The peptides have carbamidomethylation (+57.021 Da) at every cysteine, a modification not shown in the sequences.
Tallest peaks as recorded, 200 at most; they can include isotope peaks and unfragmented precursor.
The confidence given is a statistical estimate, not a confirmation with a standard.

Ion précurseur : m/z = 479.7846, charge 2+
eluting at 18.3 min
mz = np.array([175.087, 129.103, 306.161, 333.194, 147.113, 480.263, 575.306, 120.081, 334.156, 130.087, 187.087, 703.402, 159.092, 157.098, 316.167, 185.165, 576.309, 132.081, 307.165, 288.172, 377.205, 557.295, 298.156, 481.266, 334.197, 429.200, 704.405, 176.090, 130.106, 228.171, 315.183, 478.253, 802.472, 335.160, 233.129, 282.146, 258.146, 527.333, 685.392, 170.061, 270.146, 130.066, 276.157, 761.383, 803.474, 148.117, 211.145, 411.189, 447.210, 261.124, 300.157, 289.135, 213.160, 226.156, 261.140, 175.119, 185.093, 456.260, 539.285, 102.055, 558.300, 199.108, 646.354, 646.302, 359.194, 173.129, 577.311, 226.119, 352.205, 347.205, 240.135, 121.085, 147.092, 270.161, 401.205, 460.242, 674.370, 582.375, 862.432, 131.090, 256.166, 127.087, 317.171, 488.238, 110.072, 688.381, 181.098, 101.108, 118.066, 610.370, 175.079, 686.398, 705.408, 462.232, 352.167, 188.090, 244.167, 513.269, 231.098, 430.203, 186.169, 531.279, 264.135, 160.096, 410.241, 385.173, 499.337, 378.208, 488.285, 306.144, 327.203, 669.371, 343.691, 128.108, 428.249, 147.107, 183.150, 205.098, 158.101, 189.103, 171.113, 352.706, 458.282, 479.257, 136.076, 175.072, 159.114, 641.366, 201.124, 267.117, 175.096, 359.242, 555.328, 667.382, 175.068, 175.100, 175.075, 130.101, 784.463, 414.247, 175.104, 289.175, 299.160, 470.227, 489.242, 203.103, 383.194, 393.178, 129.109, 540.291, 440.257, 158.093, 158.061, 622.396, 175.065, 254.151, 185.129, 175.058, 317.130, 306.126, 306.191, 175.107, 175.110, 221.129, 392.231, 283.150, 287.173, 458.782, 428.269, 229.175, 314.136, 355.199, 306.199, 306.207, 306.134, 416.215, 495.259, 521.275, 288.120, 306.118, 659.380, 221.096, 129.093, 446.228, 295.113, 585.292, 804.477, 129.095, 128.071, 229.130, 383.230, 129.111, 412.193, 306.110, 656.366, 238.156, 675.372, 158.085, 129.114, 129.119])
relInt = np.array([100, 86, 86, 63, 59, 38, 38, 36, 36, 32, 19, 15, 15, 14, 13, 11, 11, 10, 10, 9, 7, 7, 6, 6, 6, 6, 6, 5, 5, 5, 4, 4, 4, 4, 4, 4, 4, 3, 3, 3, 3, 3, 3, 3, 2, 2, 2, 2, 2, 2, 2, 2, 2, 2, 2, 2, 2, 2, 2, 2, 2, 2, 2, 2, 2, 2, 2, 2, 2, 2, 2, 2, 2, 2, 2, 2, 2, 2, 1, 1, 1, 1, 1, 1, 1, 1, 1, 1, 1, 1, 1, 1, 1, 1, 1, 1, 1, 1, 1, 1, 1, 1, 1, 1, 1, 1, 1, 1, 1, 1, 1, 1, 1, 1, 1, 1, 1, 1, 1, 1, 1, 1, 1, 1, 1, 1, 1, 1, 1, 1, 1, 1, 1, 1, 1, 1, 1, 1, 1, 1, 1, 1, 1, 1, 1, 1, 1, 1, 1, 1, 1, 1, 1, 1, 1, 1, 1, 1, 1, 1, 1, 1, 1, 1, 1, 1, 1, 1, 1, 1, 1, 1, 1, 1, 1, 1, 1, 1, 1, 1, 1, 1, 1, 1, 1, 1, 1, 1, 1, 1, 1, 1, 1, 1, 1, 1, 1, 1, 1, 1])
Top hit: [Carbamyl]-LVKPTTEK
Estimated probability: 99%
Calculated monoisotopic mass: 957.5495 Da
Precursor mass error: +5.4 ppm
Matched intensity: 35%
Organism: Homo sapiens
Precursor neutral mass: 957.555 Da
Interpreted peaks: 101.108 imm. K, 102.055 imm. E, 129.103 a1, 130.087 y1-NH3, 131.090 y1-NH3 isotope, 147.113 y1, 148.117 y1 isotope, 157.098 b1, 228.171 a2, 229.175 a2 isotope, 238.156 b2-H2O, 256.166 b2, 258.146 y2-H2O, 276.157 y2, 282.146 int PTT-H2O, 283.150 int PTT-H2O isotope, 300.157 int PTT, 327.203 int KPT, 343.691 y6-NH3++, 352.205 y6++, 352.706 y6++ isotope, 359.194 y3-H2O, 377.205 y3, 378.208 y3 isotope, 428.249 int KPTT, 429.200 int PTTE, 430.203 int PTTE isotope, 460.242 y4-H2O, 557.295 y5-H2O, 558.300 y5-H2O isotope, 575.306 y5, 576.309 y5 isotope, 577.311 y5 2nd isotope, 685.392 y6-H2O, 686.398 y6-H2O isotope, 703.402 y6, 704.405 y6 isotope, 705.408 y6 2nd isotope, 784.463 y7-H2O, 802.472 y7, 803.474 y7 isotope, 804.477 y7 2nd isotope

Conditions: The sample is from Homo sapiens. The sample: clinical group: histologically normal; time: adult; material: CD4+ T cells; extract: basic reversed-phase peptide fractionation; method: basic reversed-phase fractionation, LTQ Orbitrap Velos; fraction: 19. The proteins were cleaved with trypsin. The method of fragmentation was HCD.